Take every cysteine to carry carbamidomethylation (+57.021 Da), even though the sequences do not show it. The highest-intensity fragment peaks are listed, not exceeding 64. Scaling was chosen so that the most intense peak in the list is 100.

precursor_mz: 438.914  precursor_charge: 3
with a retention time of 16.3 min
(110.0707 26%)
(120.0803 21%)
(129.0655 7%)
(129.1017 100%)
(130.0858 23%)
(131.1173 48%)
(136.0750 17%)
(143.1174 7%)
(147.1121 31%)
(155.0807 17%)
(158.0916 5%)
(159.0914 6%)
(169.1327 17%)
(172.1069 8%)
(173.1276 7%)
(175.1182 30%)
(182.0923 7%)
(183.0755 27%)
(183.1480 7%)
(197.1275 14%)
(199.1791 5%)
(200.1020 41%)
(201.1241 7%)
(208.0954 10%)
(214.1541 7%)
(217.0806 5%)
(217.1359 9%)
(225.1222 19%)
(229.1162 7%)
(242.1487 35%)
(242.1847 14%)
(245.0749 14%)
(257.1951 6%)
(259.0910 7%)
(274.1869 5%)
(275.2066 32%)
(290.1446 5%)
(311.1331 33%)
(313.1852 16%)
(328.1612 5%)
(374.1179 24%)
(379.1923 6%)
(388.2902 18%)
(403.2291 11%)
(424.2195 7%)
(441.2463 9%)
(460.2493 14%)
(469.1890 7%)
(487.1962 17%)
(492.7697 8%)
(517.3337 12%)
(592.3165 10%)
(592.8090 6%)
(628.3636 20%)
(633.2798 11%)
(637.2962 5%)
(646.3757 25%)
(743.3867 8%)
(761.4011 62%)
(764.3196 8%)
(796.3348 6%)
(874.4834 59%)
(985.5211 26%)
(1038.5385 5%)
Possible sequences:
1. LQAQLDEELKK	confident
Mods: none | Elemental formula: C57H99N15O20 | Explained intensity: 52% | Bonds covered: 9 of 10 | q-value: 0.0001 | Taxon: Mus musculus | Order taken from the database: L1-Q2
Interpreted peaks: y1-H2O at 129.1017, y1-NH3 at 130.0858, y1 at 147.1121, a2 at 214.1541, b2-NH3 at 225.1222, b2 at 242.1487, y2-H2O at 257.1951, y2 at 275.2066, b3 at 313.1852, int. QAQ at 328.1612, int. DEE at 374.1179, y3 at 388.2902, b4-NH3 at 424.2195, b4 at 441.2463, y8-H2O++ at 492.7697, y4 at 517.3337, y10-H2O++ at 592.3165, y10-NH3++ at 592.8090, y5-H2O at 628.3636, y5 at 646.3757, y6-H2O at 743.3867, y6 at 761.4011, y7 at 874.4834, y8-NH3 at 985.5211

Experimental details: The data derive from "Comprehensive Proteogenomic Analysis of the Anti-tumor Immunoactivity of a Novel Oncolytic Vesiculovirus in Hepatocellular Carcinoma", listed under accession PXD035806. Source species: Mus musculus. Proteomic profiling of mouse tumor and tissue samples after treatment with the oncolytic Jurona virus in hepatocellular carcinoma models. Treated tumors are compared with PBS-injected controls, and some groups also received anti-PD-1. Sample details: extract: FFPE tissue, SDS lysis, FASP trypsin digestion. Digestion: trypsin. Recorded on Orbitrap Exploris 480.